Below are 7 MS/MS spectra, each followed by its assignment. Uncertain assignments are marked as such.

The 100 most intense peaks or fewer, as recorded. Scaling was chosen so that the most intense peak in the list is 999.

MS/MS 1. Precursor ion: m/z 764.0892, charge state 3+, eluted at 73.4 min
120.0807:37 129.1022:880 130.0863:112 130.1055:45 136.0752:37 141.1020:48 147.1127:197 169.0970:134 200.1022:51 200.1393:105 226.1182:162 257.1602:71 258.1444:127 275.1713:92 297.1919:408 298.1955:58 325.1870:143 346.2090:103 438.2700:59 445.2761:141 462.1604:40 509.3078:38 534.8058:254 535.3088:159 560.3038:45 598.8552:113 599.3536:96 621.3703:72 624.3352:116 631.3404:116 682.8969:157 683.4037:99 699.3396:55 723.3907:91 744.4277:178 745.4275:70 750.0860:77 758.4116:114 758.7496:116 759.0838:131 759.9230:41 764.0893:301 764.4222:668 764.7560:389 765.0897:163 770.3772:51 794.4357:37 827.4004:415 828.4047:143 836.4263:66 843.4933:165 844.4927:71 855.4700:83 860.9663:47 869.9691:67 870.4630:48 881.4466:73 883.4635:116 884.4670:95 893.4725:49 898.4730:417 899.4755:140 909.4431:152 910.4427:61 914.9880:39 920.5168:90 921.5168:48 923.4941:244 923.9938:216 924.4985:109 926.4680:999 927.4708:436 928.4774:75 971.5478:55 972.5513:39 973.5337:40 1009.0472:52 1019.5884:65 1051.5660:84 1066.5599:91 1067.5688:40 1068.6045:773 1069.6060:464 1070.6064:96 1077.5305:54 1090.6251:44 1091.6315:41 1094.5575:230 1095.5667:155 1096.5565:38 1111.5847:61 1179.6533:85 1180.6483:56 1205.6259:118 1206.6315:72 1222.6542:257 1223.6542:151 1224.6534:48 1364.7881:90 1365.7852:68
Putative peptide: [+43.0058]-LGREEAAGVPAKPQVLADVAQK
Estimated probability: 70%
Ion assignments: 147.1127 = y(1); 275.1713 = y(2); 346.2090 = y(3); 445.2761 = y(4); 560.3038 = y(5); 631.3404 = y(6); 744.4277 = y(7); 843.4933 = y(8); 971.5478 = y(9); 1068.6045 = y(10); 534.8058 = y(10)²⁺; 598.8552 = y(11)²⁺; 1364.7881 = y(13); 682.8969 = y(13)²⁺; 699.3396 = b(6); 770.3772 = b(7); 827.4004 = b(8); 926.4680 = b(9); 1094.5575 = b(11); 1222.6542 = b(12); 923.4941 = b(18)²⁺; 130.0863 = y(1)-NH3; 257.1602 = y(2)-H2O; 258.1444 = y(2)-NH3; 909.4431 = b(9)-NH3; 1077.5305 = b(11)-NH3; 1205.6259 = b(12)-NH3; 914.9880 = b(18)-NH3²⁺; 129.1022 = a(1); 898.4730 = a(9); 1066.5599 = a(11); 758.4116 = parent-NH3³⁺; 764.0893 = parent³⁺; 141.1020 = internal-PA-CO; 169.0970 = internal-PA; 200.1022 = internal-AQ; 200.1393 = internal-AK; 226.1182 = internal-PQ; 297.1919 = internal-PAK; 325.1870 = internal-PQV; 438.2700 = internal-PQVL; 509.3078 = internal-PQVLA; 621.3703 = internal-PAKPQV; 624.3352 = internal-PQVLAD; 130.1055 = a(1) iso1; 298.1955 = internal-PAK iso1; 535.3088 = y(10)²⁺ iso1; 599.3536 = y(11)²⁺ iso1; 683.4037 = y(13)²⁺ iso1; 745.4275 = y(7) iso1; 758.7496 = parent-NH3³⁺ iso1; 759.0838 = parent-NH3³⁺ iso2; 764.4222 = parent³⁺ iso1; 764.7560 = parent³⁺ iso2; 765.0897 = parent³⁺ iso3; 828.4047 = b(8) iso1; 844.4927 = y(8) iso1; 899.4755 = a(9) iso1; 910.4427 = b(9)-NH3 iso1; 923.9938 = b(18)²⁺ iso1; 924.4985 = b(18)²⁺ iso2; 927.4708 = b(9) iso1; 928.4774 = b(9) iso2; 972.5513 = y(9) iso1; 1067.5688 = a(11) iso1; 1069.6060 = y(10) iso1; 1070.6064 = y(10) iso2; 1095.5667 = b(11) iso1; 1206.6315 = b(12)-NH3 iso1; 1223.6542 = b(12) iso1; 1224.6534 = b(12) iso2; 1365.7852 = y(13) iso1

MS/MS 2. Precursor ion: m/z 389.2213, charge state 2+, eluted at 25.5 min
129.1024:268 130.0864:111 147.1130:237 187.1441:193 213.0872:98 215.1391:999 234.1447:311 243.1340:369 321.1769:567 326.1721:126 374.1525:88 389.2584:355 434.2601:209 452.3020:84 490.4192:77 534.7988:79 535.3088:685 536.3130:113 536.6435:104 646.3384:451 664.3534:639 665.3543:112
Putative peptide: LETLSSK
Estimated probability: 99%
Ion assignments: 147.1130 = y(1); 234.1447 = y(2); 321.1769 = y(3); 434.2601 = y(4); 535.3088 = y(5); 664.3534 = y(6); 243.1340 = b(2); 129.1024 = y(1)-H2O; 130.0864 = y(1)-NH3; 646.3384 = y(6)-H2O; 326.1721 = b(3)-H2O; 215.1391 = a(2); 536.3130 = y(5) iso1; 665.3543 = y(6) iso1

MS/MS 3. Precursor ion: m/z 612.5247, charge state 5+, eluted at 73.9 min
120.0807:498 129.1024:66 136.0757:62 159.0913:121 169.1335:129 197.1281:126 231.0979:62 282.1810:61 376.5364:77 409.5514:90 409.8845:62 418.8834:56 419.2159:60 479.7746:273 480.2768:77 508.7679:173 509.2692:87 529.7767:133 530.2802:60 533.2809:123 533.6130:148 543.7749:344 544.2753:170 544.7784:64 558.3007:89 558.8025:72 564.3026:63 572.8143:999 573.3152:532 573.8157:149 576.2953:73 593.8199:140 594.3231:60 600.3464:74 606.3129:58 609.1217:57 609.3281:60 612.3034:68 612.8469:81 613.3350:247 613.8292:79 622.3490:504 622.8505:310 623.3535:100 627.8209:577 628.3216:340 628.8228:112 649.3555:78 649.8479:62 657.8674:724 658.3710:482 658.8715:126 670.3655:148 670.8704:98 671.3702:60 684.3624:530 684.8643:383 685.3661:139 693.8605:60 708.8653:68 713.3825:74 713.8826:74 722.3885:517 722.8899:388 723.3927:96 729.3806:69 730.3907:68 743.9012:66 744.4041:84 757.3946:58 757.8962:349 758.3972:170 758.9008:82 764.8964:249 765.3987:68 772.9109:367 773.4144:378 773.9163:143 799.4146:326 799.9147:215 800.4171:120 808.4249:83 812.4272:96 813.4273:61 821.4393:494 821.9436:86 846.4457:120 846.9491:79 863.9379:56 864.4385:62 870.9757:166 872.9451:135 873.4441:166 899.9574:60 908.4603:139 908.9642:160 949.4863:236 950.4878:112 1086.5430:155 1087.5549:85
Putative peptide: [+43.0058]-VIRSPSEHHPALFTEAVWTTRPAREK
Estimated probability: 75%
Ion assignments: 600.3464 = y(5); 479.7746 = y(8)²⁺; 572.8143 = y(9)²⁺; 622.3490 = y(10)²⁺; 657.8674 = y(11)²⁺; 722.3885 = y(12)²⁺; 772.9109 = y(13)²⁺; 846.4457 = y(14)²⁺; 812.4272 = b(7); 949.4863 = b(8); 1086.5430 = b(9); 543.7749 = b(9)²⁺; 627.8209 = b(11)²⁺; 418.8834 = b(11)³⁺; 684.3624 = b(12)²⁺; 757.8962 = b(13)²⁺; 808.4249 = b(14)²⁺; 872.9451 = b(15)²⁺; 908.4603 = b(16)²⁺; 129.1024 = y(1)-H2O; 564.3026 = y(9)-NH3²⁺; 649.3555 = y(11)-NH3²⁺; 713.3825 = y(12)-H2O²⁺; 799.4146 = b(14)-H2O²⁺; 863.9379 = b(15)-H2O²⁺; 609.1217 = parent-NH3⁵⁺; 231.0979 = internal-TE; 282.1810 = internal-PAL; 120.0807 = imm F; 159.0913 = imm W; 419.2159 = b(11)³⁺ iso1; 480.2768 = y(8)²⁺ iso1; 544.2753 = b(9)²⁺ iso1; 544.7784 = b(9)²⁺ iso2; 573.3152 = y(9)²⁺ iso1; 573.8157 = y(9)²⁺ iso2; 609.3281 = parent-NH3⁵⁺ iso1; 622.8505 = y(10)²⁺ iso1; 623.3535 = y(10)²⁺ iso2; 628.3216 = b(11)²⁺ iso1; 628.8228 = b(11)²⁺ iso2; 658.3710 = y(11)²⁺ iso1; 658.8715 = y(11)²⁺ iso2; 684.8643 = b(12)²⁺ iso1; 685.3661 = b(12)²⁺ iso2; 713.8826 = y(12)-H2O²⁺ iso1; 722.8899 = y(12)²⁺ iso1; 723.3927 = y(12)²⁺ iso2; 758.3972 = b(13)²⁺ iso1; 758.9008 = b(13)²⁺ iso2; 773.4144 = y(13)²⁺ iso1; 773.9163 = y(13)²⁺ iso2; 799.9147 = b(14)-H2O²⁺ iso1; 800.4171 = b(14)-H2O²⁺ iso2; 813.4273 = b(7) iso1; 846.9491 = y(14)²⁺ iso1; 864.4385 = b(15)-H2O²⁺ iso1; 873.4441 = b(15)²⁺ iso1; 908.9642 = b(16)²⁺ iso1; 950.4878 = b(8) iso1; 1087.5549 = b(9) iso1

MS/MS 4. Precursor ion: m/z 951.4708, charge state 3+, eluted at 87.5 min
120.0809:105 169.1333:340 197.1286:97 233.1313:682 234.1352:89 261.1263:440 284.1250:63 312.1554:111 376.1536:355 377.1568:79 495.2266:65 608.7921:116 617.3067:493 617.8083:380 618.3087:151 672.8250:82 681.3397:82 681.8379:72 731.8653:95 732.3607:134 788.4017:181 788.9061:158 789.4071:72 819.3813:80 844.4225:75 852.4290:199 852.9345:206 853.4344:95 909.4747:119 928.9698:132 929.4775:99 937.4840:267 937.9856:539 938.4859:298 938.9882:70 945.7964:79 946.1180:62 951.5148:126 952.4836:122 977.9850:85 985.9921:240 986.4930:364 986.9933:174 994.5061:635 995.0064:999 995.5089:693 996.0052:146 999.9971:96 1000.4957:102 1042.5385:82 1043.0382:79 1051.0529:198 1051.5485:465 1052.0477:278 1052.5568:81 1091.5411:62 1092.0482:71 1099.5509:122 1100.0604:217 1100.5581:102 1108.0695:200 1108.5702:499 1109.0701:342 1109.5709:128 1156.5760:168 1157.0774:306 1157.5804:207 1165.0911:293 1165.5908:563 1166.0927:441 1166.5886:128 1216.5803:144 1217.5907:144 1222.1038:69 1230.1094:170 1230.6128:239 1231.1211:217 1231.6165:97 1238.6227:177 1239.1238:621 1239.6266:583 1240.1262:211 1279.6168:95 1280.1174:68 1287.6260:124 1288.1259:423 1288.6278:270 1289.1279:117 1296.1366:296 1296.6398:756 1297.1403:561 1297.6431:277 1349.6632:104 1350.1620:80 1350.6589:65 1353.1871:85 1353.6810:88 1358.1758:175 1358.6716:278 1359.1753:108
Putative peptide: M[+15.9949]LDFNNINGLQLTQPATQGGYGGRRN with an M+1 precursor
Estimated probability: 99%
Ion assignments: 617.3067 = y(12)²⁺; 681.3397 = y(13)²⁺; 731.8653 = y(14)²⁺; 788.4017 = y(15)²⁺; 852.4290 = y(16)²⁺; 937.4840 = y(18)²⁺; 994.5061 = y(19)²⁺; 1051.0529 = y(20)²⁺; 1108.0695 = y(21)²⁺; 1165.0911 = y(22)²⁺; 1238.6227 = y(23)²⁺; 1296.1366 = y(24)²⁺; 261.1263 = b(2); 376.1536 = b(3); 819.3813 = y(8)-NH3; 1216.5803 = y(12)-NH3; 608.7921 = y(12)-NH3²⁺; 672.8250 = y(13)-NH3²⁺; 928.9698 = y(18)-NH3²⁺; 985.9921 = y(19)-NH3²⁺; 1042.5385 = y(20)-NH3²⁺; 1099.5509 = y(21)-NH3²⁺; 1156.5760 = y(22)-NH3²⁺; 1230.1094 = y(23)-NH3²⁺; 1287.6260 = y(24)-NH3²⁺; 197.1286 = b(2)-CH4SO; 312.1554 = b(3)-CH4SO; 233.1313 = a(2); 120.0809 = imm F; 234.1352 = a(2) iso1; 377.1568 = b(3) iso1; 617.8083 = y(12)²⁺ iso1; 618.3087 = y(12)²⁺ iso2; 681.8379 = y(13)²⁺ iso1; 732.3607 = y(14)²⁺ iso1; 788.9061 = y(15)²⁺ iso1; 789.4071 = y(15)²⁺ iso2; 852.9345 = y(16)²⁺ iso1; 853.4344 = y(16)²⁺ iso2; 929.4775 = y(18)-NH3²⁺ iso1; 937.9856 = y(18)²⁺ iso1; 938.4859 = y(18)²⁺ iso2; 938.9882 = y(18)²⁺ iso3; 986.4930 = y(19)-NH3²⁺ iso1; 986.9933 = y(19)-NH3²⁺ iso2; 995.0064 = y(19)²⁺ iso1; 995.5089 = y(19)²⁺ iso2; 996.0052 = y(19)²⁺ iso3; 1043.0382 = y(20)-NH3²⁺ iso1; 1051.5485 = y(20)²⁺ iso1; 1052.0477 = y(20)²⁺ iso2; 1052.5568 = y(20)²⁺ iso3; 1100.0604 = y(21)-NH3²⁺ iso1; 1100.5581 = y(21)-NH3²⁺ iso2; 1108.5702 = y(21)²⁺ iso1; 1109.0701 = y(21)²⁺ iso2; 1109.5709 = y(21)²⁺ iso3; 1157.0774 = y(22)-NH3²⁺ iso1; 1157.5804 = y(22)-NH3²⁺ iso2; 1165.5908 = y(22)²⁺ iso1; 1166.0927 = y(22)²⁺ iso2; 1166.5886 = y(22)²⁺ iso3; 1217.5907 = y(12)-NH3 iso1; 1230.6128 = y(23)-NH3²⁺ iso1; 1231.1211 = y(23)-NH3²⁺ iso2; 1231.6165 = y(23)-NH3²⁺ iso3; 1239.1238 = y(23)²⁺ iso1; 1239.6266 = y(23)²⁺ iso2; 1240.1262 = y(23)²⁺ iso3; 1288.1259 = y(24)-NH3²⁺ iso1; 1288.6278 = y(24)-NH3²⁺ iso2; 1289.1279 = y(24)-NH3²⁺ iso3; 1296.6398 = y(24)²⁺ iso1; 1297.1403 = y(24)²⁺ iso2; 1297.6431 = y(24)²⁺ iso3

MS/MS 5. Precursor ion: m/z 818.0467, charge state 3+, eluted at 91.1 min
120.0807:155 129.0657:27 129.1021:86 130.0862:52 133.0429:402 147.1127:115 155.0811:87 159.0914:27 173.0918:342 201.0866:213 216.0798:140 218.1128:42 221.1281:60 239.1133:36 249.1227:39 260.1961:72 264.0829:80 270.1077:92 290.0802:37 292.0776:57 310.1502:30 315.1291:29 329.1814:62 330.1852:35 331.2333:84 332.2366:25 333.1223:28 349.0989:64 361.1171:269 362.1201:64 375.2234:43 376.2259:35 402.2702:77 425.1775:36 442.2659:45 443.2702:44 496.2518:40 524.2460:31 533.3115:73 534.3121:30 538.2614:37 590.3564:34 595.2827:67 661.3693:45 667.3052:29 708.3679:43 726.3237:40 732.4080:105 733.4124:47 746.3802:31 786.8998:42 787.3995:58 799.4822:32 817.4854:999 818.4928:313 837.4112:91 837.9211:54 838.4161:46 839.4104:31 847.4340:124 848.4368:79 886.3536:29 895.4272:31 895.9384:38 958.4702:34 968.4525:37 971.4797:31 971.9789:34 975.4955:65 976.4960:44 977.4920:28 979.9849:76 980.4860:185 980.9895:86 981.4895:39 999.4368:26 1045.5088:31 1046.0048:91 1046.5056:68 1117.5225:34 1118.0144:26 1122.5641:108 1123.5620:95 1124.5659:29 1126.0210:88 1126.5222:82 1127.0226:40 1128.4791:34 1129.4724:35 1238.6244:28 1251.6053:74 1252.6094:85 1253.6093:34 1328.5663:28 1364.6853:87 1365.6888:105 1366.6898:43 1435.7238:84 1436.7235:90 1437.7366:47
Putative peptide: AEC[+57.0215]MGIDTHALEFQDAQMAALK with an M+2 precursor
Estimated probability: 99%
Ion assignments: 147.1127 = y(1); 260.1961 = y(2); 331.2333 = y(3); 402.2702 = y(4); 533.3115 = y(5); 661.3693 = y(6); 732.4080 = y(7); 847.4340 = y(8); 975.4955 = y(9); 1122.5641 = y(10); 1251.6053 = y(11); 1364.6853 = y(12); 1435.7238 = y(13); 786.8998 = y(14)²⁺; 837.4112 = y(15)²⁺; 979.9849 = y(18)²⁺; 1045.5088 = y(19)²⁺; 201.0866 = b(2); 361.1171 = b(3); 1328.5663 = b(12); 129.1021 = y(1)-H2O; 130.0862 = y(1)-NH3; 958.4702 = y(9)-NH3; 971.4797 = y(18)-NH3²⁺; 173.0918 = a(2); 333.1223 = a(3); 239.1133 = internal-TH; 264.0829 = internal-C[+57.0215]M-CO; 290.0802 = internal-EC[+57.0215]; 292.0776 = internal-C[+57.0215]M; 310.1502 = internal-THA; 315.1291 = internal-QDA; 349.0989 = internal-C[+57.0215]MG; 425.1775 = internal-DTHA; 120.0807 = imm F; 133.0429 = imm C(cam); 332.2366 = y(3) iso1; 362.1201 = b(3) iso1; 534.3121 = y(5) iso1; 733.4124 = y(7) iso1; 787.3995 = y(14)²⁺ iso1; 848.4368 = y(8) iso1; 971.9789 = y(18)-NH3²⁺ iso1; 976.4960 = y(9) iso1; 977.4920 = y(9) iso2; 980.4860 = y(18)²⁺ iso1; 980.9895 = y(18)²⁺ iso2; 981.4895 = y(18)²⁺ iso3; 1046.0048 = y(19)²⁺ iso1; 1046.5056 = y(19)²⁺ iso2; 1123.5620 = y(10) iso1; 1124.5659 = y(10) iso2; 1252.6094 = y(11) iso1; 1253.6093 = y(11) iso2; 1365.6888 = y(12) iso1; 1366.6898 = y(12) iso2; 1436.7235 = y(13) iso1; 1437.7366 = y(13) iso2

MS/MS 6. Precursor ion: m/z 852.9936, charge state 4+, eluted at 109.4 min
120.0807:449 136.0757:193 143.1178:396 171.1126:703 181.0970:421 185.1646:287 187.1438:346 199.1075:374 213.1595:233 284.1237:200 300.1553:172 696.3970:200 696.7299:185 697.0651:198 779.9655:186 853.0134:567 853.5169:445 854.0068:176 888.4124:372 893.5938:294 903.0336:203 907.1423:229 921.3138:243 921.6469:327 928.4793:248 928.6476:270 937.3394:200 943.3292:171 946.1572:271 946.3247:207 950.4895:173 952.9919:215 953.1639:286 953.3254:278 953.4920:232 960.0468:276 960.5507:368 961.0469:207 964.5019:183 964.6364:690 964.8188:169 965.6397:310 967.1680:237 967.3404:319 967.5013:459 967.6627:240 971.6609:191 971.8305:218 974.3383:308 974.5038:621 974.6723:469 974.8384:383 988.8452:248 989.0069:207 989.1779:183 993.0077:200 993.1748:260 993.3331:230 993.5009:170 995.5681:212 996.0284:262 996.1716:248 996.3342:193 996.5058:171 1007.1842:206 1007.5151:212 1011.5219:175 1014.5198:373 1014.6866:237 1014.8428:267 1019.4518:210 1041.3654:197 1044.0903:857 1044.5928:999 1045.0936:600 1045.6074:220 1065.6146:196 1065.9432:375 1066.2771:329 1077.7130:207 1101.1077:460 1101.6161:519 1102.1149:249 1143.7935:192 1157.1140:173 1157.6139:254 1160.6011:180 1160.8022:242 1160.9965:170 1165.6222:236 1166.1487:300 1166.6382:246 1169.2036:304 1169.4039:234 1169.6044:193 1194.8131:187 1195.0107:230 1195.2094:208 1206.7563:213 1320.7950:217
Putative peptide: LVLAARAVVAIENPADVFVISSRPFGQRAVLK with an M+2 precursor
Estimated probability: 80%
Other candidates: LVLAARAVVAIEN[+0.9840]PADVFVISSRPFGQRAVLK with an M+1 precursor (prob. 5%)
The extra dalton could be deamidation or an isotope peak.
Ion assignments (best match): 960.0468 = y(17)²⁺; 995.5681 = y(18)²⁺; 1044.0903 = y(19)²⁺; 696.3970 = y(19)³⁺; 1101.1077 = y(20)²⁺; 1165.6222 = y(21)²⁺; 1065.6146 = y(30)³⁺; 213.1595 = b(2); 893.5938 = b(9); 964.6364 = b(10); 1077.7130 = b(11); 1206.7563 = b(12); 1320.7950 = b(13); 1157.1140 = y(21)-NH3²⁺; 185.1646 = a(2); 284.1237 = internal-PAD; 120.0807 = imm F; 696.7299 = y(19)³⁺ iso1; 697.0651 = y(19)³⁺ iso2; 960.5507 = y(17)²⁺ iso1; 961.0469 = y(17)²⁺ iso2; 965.6397 = b(10) iso1; 1044.5928 = y(19)²⁺ iso1; 1045.0936 = y(19)²⁺ iso2; 1065.9432 = y(30)³⁺ iso1; 1066.2771 = y(30)³⁺ iso2; 1101.6161 = y(20)²⁺ iso1; 1102.1149 = y(20)²⁺ iso2; 1157.6139 = y(21)-NH3²⁺ iso1

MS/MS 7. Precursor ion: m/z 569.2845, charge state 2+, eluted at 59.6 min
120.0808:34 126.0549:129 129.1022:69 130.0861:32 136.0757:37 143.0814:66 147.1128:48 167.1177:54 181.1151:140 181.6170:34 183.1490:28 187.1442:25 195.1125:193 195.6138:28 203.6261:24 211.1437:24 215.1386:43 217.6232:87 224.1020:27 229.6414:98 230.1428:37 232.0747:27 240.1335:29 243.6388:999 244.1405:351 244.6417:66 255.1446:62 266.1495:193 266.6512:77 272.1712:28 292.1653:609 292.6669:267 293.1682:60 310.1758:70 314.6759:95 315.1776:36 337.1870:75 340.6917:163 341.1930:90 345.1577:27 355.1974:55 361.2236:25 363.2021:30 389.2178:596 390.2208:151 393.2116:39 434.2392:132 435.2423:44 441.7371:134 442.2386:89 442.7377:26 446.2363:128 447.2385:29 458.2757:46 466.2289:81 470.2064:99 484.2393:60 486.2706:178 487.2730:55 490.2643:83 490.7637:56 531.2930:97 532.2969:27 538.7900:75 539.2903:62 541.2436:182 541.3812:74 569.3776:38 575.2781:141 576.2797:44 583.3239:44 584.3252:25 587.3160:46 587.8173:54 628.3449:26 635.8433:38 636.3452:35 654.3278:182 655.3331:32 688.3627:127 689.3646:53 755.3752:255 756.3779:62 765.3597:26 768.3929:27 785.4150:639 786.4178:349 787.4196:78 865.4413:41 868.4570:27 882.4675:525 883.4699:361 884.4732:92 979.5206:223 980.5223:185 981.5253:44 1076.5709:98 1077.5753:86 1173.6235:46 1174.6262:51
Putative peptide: [-18.0106]-ESALTLAC[+57.0215]YK
Estimated probability: 35%
Ion assignments: 147.1128 = y(1); 310.1758 = y(2); 470.2064 = y(3); 541.2436 = y(4); 654.3278 = y(5); 755.3752 = y(6); 868.4570 = y(7); 484.2393 = b(5); 129.1022 = y(1)-H2O; 130.0861 = y(1)-NH3; 292.1653 = y(2)-H2O; 466.2289 = b(5)-H2O; 136.0757 = imm Y; 293.1682 = y(2)-H2O iso1; 655.3331 = y(5) iso1; 756.3779 = y(6) iso1

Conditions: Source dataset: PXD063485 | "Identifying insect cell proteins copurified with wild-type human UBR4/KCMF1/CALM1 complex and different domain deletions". The sample originates from Trichoplusia ni. Conditions of this sample: strain: High Five cells; material: purified recombinant human UBR4/KCMF1/CALM1 complex with copurified insect proteins; extract: HisTrap affinity and size-exclusion purification. Proteins were subjected to digestion with trypsin. Precursors were fragmented using HCD; instrument: Orbitrap Exploris 480.